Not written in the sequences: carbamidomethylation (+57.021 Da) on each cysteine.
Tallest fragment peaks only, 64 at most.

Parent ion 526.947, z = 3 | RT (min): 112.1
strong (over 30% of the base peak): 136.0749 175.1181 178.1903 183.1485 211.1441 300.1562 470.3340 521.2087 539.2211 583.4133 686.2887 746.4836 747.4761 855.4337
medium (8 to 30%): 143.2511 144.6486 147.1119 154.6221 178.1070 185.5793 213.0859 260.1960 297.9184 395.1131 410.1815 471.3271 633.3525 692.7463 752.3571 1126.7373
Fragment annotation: 147.1119 is y1, 260.1960 is y2, 470.3340 is y4, 583.4133 is y5, 746.4836 is y6, 539.2211 is b5, 686.2887 is b6, 521.2087 is b5-18, 183.1485 is int(LP-28), 211.1441 is int(LP), 136.0749 is imm. Y
Best hit: EHGSQFFYLPIIK [99%]
Molecular formula: C77H111N17O19
Intensity explained: 52%
Backbone bonds with an ion: 7 of 12
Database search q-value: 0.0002
From protein: Kinesin-like protein KIF13A (KIF13A, Q9H1H9)
Protein's organism: Homo sapiens
Residues whose order the peaks leave open: E1-Q5, P10-I11

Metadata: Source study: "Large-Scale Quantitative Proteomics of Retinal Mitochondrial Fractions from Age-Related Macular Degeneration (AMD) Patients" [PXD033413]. The sample was taken from Homo sapiens. Recorded for this sample: material: retinal pigment epithelium, organelle-enriched fraction; clinical group: early AMD (Minnesota Grading System stage 2). Proteins were proteolysed with trypsin. Mass spectrometer used: Orbitrap Fusion Lumos.